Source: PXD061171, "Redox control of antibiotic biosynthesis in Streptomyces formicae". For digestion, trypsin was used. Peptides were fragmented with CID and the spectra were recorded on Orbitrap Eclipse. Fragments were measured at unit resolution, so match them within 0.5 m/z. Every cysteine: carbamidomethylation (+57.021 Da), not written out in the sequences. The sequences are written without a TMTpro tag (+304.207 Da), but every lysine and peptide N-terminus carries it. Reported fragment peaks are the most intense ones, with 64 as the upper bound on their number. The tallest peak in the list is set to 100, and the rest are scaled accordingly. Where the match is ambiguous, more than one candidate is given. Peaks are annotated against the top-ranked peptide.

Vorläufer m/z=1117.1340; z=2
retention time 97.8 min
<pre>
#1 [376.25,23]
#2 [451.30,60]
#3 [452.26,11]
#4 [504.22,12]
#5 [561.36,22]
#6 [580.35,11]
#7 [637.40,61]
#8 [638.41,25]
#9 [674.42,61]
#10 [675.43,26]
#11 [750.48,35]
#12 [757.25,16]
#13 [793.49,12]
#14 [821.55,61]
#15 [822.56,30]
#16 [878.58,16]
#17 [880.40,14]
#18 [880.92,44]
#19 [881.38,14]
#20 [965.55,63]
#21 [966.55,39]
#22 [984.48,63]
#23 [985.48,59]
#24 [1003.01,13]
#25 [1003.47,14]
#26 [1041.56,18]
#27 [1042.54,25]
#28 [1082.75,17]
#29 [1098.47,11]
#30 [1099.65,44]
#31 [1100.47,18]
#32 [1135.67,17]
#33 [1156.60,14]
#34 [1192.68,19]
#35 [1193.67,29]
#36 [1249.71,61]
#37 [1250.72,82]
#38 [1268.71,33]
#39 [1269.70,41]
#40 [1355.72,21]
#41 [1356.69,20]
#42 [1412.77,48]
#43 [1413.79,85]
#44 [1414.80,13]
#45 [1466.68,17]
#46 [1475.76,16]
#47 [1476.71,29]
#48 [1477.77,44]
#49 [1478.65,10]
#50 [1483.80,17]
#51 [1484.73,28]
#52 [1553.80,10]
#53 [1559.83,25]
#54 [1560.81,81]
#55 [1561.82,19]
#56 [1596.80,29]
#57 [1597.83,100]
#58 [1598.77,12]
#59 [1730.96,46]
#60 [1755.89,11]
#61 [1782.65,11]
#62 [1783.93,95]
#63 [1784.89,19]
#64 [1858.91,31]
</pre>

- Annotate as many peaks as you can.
  y1 at 451.30 | y2 at 637.40 | y3 at 750.48 | y4 at 878.58 | y5 at 965.55 | y7 at 1135.67 | y8 at 1192.68 | y9 at 1249.71 | y10 at 1412.77 | y11 at 1559.83 | b1 at 376.25 | b2 at 504.22 | b3 at 561.36 | b4 at 674.42 | b5 at 821.55 | b6 at 984.48 | b7 at 1041.56 | b8 at 1098.47 | b10 at 1268.71 | b11 at 1355.72 | b12 at 1483.80 | b13 at 1596.80 | b10-H2O at 1250.72 | b12-NH3 at 1466.68 | a5 at 793.49 | y1 13C at 452.26 | y2 13C at 638.41 | b4 13C at 675.43 | b5 13C at 822.56 | y5 13C at 966.55 | b11 13C at 1356.69

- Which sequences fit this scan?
  AQGLFYGGGLSQLWK, secure

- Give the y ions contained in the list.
  y1, y2, y3, y4, y5, y7, y8, y9, y10 and y11.

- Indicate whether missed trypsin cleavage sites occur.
  Missed cleavages: none.

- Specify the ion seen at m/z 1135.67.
  m/z 1135.67 represents y7, namely the last 7 residues (GLSQLWK), charge 1+.

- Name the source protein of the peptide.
  Ammonium transporter (KY5_5767, A0A291QH67), residues 354 to 368.